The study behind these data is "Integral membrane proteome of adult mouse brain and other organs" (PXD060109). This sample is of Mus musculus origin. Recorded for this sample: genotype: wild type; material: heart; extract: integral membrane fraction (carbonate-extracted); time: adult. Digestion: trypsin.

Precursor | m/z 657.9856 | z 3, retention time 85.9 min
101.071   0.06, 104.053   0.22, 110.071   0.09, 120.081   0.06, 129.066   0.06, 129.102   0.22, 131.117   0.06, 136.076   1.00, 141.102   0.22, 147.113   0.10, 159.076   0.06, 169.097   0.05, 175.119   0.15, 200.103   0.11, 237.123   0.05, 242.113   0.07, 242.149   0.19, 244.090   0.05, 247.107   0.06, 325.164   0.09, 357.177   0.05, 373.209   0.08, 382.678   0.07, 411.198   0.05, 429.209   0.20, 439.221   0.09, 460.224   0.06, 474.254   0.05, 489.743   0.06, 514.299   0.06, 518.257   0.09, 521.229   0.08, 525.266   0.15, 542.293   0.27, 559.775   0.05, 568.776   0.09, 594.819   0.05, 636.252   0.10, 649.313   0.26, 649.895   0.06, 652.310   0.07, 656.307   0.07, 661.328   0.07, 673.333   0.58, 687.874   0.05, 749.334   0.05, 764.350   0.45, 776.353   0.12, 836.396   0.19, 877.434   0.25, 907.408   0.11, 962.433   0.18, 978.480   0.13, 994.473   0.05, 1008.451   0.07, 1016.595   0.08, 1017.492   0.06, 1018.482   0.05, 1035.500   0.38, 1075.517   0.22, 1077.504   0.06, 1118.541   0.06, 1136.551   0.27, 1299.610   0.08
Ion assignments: 147.113 = y1+ +K, 325.164 = y4++ +C[Carbamidomethyl]WR, 764.350 = y5+ +D, 382.678 = y5++, 877.434 = y6+ +L, 439.221 = y6++, 978.480 = y7+ +T, 489.743 = y7++, 1035.500 = y8+ +G, 518.257 = y8++, 1136.551 = y9+ +T, 568.776 = y9++, 1299.610 = y10+ +Y, 429.209 = b4+, 542.293 = b5+ +I, 673.333 = b6+ +M, 836.396 = b7+ +Y, 994.473 = b9+ +TG, 129.102 = y1-H2O+, 1017.492 = y8-H2O+, 1018.482 = y8-NH3+, 1118.541 = y9-H2O+, 559.775 = y9-H2O++, 411.198 = b4-H2O+, 525.266 = b5-NH3+, 656.307 = b6-NH3+, 460.224 = b8-H2O++, 1077.504 = b10-H2O+, 514.299 = a5+, 652.310 = precursor-NH3+++, 101.071 = int GA-CO, 129.066 = int GA, 159.076 = int TG, 244.090 = int GAD, 357.177 = int GADI, 373.209 = int TGTL, 104.053 = M immonium, 136.076 = Y immonium
Best candidate: [Carbamidomethyl]-KGADIMYTGTLDC[Carbamidomethyl]WRK
Certainty: 35%
Other possibilities: K[Carbamidomethyl]GADIMYTGTLDC[Carbamidomethyl]WRK - 25%; KGAD[Carbamidomethyl]IMYTGTLDC[Carbamidomethyl]WRK - 15%
The fragments leave the site open.
Neutral mass: 1970.935 Da